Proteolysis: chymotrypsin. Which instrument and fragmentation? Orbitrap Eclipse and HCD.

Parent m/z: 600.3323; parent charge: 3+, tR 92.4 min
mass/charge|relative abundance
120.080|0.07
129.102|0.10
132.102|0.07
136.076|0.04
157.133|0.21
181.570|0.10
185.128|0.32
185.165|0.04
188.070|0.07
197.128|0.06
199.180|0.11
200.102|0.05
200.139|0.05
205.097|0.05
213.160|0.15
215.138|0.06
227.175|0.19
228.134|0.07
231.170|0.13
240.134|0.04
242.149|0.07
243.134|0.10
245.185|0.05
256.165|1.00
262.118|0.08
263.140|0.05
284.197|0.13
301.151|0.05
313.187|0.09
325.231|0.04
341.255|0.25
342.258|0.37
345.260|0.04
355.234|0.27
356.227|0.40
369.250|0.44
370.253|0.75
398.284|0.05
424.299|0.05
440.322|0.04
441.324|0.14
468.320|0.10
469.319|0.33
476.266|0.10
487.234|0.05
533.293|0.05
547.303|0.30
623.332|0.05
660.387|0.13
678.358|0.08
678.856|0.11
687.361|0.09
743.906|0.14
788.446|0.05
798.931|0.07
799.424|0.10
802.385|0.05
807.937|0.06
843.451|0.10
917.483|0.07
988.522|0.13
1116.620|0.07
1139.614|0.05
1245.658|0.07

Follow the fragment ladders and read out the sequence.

At charge 3+, a precursor m/z of 600.3323 gives a neutral mass of 1797.975 Da.

y series | from C-terminus | start H2O + H+ (19.018):
y1 132.102: +113.084 = L/I
y2 263.140: +131.038 = M
y4 476.266: +213.126 = tentatively G + R, or N + V, order unknown
y5 547.303: +71.037 = A
y6 660.387: +113.084 = L/I
y7 788.446: +128.059 = Q
y8 917.483: +129.037 = E
y9 988.522: +71.039 = A
y10 1116.620: +128.098 = K
y11 1245.658: +129.038 = E
What is left from the last y ion to MH+: 553.32 = a gap that this step does not resolve

Series: b; read from: N-terminus; start: a proton (1.007):
b2 185.128: +184.121 = tentatively A + L/I, order unknown
b3 313.187: +128.059 = Q
b? 1139.614: +826.427 = a gap that this step does not resolve

Joining the ladders at b 313.187 and y 1245.658: 241.14 = tentatively L/I + Q, order unknown

Sequence with mass gaps: <gap 184.121>Q<gap 241.14>EKAEQLA<gap 213.126>ML. L is written for L/I.

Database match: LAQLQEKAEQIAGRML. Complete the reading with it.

184.121 = LA (calculated 184.121)
241.14 = LQ (calculated 241.143)
213.126 = GR (calculated 213.123)
Total: 1797.977 Da calculated, 1797.975 Da from the precursor.

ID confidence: 99%
Fragment ions:
y1	132.102
y2	263.140
y4	476.266
y5	547.303
y6	660.387
y7	788.446
y8	917.483
y9	988.522
y10	1116.620
y11	1245.658
y11++	623.332
y12++	687.361
y13++	743.906
y14++	807.937
y15++	843.451
b2	185.128
b3	313.187
b10	1139.614
y12-H2O++	678.358
y12-NH3++	678.856
y14-H2O++	798.931
y14-NH3++	799.424
a2	157.133
internal IAG	242.149